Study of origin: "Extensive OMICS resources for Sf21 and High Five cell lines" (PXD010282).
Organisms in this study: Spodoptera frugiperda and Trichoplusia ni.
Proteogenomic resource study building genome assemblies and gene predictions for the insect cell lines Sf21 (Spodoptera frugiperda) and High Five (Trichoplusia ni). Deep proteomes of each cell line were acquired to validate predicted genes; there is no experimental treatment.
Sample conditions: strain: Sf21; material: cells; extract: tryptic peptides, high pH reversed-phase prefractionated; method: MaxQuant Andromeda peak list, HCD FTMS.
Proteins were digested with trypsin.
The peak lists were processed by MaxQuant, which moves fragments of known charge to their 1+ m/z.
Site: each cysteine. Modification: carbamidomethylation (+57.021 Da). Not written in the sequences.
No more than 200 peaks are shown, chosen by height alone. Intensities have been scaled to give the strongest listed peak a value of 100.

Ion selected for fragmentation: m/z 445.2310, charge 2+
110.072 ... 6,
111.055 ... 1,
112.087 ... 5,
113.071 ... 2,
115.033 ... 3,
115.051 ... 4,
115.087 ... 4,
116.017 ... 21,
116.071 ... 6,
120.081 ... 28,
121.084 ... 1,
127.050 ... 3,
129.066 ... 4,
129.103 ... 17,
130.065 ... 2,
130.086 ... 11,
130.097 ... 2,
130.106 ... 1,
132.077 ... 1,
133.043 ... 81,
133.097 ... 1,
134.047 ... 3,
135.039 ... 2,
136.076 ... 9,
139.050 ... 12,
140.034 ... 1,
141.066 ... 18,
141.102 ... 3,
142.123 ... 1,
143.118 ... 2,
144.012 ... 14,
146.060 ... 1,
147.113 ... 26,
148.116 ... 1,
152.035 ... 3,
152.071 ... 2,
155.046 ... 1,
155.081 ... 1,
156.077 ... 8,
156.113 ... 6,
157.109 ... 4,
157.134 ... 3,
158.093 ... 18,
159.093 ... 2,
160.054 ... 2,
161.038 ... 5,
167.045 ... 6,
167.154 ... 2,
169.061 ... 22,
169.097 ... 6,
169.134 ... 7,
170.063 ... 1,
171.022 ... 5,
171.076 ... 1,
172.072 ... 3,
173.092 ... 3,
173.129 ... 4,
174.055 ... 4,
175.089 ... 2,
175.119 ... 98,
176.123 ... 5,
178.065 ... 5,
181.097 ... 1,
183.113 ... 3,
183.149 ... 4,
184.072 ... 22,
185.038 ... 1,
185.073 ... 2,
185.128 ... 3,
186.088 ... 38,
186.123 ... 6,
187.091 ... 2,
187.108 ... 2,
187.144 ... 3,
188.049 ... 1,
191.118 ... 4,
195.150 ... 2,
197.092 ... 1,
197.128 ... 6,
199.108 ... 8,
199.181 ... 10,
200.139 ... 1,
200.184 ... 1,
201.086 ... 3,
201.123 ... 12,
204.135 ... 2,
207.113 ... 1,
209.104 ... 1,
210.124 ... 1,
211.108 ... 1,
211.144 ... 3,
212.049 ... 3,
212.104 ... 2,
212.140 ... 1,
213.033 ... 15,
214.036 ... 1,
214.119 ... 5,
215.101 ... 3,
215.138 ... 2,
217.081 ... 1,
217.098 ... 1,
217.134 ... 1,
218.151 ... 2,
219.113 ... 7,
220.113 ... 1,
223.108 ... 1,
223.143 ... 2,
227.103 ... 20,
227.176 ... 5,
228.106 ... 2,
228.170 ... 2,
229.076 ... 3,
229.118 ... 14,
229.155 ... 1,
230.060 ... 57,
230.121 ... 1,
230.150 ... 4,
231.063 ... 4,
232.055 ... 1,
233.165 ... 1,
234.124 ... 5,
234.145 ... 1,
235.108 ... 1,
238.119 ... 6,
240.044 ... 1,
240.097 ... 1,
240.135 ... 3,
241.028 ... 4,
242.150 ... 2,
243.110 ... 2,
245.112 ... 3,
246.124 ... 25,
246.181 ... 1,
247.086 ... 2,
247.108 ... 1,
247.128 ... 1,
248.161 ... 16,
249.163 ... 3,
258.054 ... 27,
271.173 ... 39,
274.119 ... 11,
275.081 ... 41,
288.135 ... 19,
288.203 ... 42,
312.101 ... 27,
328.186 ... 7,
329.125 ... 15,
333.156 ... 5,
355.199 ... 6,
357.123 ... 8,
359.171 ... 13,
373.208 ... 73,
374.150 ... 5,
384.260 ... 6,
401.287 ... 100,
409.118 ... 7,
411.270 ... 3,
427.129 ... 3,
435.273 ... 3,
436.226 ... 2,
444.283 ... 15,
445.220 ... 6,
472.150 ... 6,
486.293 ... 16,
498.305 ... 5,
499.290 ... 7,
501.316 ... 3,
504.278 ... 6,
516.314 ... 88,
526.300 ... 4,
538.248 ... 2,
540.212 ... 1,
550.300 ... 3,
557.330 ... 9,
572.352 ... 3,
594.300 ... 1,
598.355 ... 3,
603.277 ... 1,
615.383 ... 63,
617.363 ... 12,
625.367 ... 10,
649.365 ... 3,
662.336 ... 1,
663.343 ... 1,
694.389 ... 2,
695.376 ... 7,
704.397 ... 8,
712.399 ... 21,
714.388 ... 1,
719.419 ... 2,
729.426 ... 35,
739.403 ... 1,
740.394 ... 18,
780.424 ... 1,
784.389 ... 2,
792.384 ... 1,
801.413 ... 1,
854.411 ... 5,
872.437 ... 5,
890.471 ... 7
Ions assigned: 175.119 is y1 +R, 288.203 is y2 +L, 401.287 is y3 +L, 516.314 is y4 +D, 615.383 is y5 +V, 729.426 is y6 +N, 275.081 is b2 +CN, 374.150 is b3 +V, 157.109 is y1-H2O, 158.093 is y1-NH3, 271.173 is y2-NH3, 384.260 is y3-NH3, 498.305 is y4-H2O, 499.290 is y4-NH3, 598.355 is y5-NH3, 712.399 is y6-NH3, 258.054 is b2-NH3, 357.123 is b3-NH3, 472.150 is b4-NH3, 133.043 is a1, 247.086 is a2, 436.226 is parent-H2O^2, 186.123 is NV-CO internal, 187.108 is VD-CO internal, 199.181 is LL-CO internal, 201.123 is DL-CO internal, 214.119 is NV internal, 215.101 is VD internal, 227.176 is LL internal, 229.118 is DL internal, 328.186 is VDL internal, 112.087 is Imm-R-NH3, 134.047 is a1+i, 176.123 is y1+i, 200.184 is LL-CO internal+i, 230.121 is DL internal+i
Suggested sequence: CNVDLLR
ID confidence: 0.99
Modified residues: only the fixed ones
Intensity explained: 44%
Stretches of unproven order: none